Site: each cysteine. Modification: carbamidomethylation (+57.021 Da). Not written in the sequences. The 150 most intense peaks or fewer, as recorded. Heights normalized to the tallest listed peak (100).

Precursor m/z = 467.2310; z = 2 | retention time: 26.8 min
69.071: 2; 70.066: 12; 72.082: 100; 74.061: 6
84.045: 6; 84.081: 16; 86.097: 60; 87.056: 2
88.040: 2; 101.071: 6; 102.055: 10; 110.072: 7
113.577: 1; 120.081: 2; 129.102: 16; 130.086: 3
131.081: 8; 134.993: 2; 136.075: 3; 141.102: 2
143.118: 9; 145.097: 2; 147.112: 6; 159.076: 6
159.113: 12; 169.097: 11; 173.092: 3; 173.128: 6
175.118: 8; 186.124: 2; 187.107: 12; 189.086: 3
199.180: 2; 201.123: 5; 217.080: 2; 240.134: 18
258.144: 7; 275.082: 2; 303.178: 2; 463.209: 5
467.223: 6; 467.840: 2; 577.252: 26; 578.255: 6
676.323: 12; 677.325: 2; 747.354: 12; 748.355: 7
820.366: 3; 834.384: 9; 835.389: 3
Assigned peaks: imm(V) = 72.08 | imm(N) = 87.06 | internal SA-CO = 131.08 | internal SA = 159.08 | a2 = 159.11 | b2-H2O = 169.10 | y1 = 175.12 | b2 = 187.11 | b3-H2O = 240.13 | b3 = 258.14 | internal NC = 275.08 | y3 = 303.18 | y4 = 463.21 | y5 = 577.25 | y5 isotope = 578.26 | y6 = 676.32 | y6 isotope = 677.33 | y7 = 747.35 | y7 isotope = 748.36 | y8 = 834.38 | y8 isotope = 835.39
What it could be:
* VSAVNCAGR: confident
Modified residues: only the fixed ones | Calculated monoisotopic mass: 932.4498 Da | Intensity explained: 57% | Bond coverage: 7 of 8 | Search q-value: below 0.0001 | From protein: Titin isoform X1 (ttn.1, A0AC58GHJ4) | Species: Danio rerio | Precursor neutral mass: 932.447 Da | Residues whose order the peaks leave open: A7-G8

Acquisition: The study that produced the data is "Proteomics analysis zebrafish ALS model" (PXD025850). organism=Danio rerio. Sample details: material: whole larvae; time: 6 days post fertilization. Proteolysis was carried out with trypsin. Measurements were performed with Q Exactive as the instrument.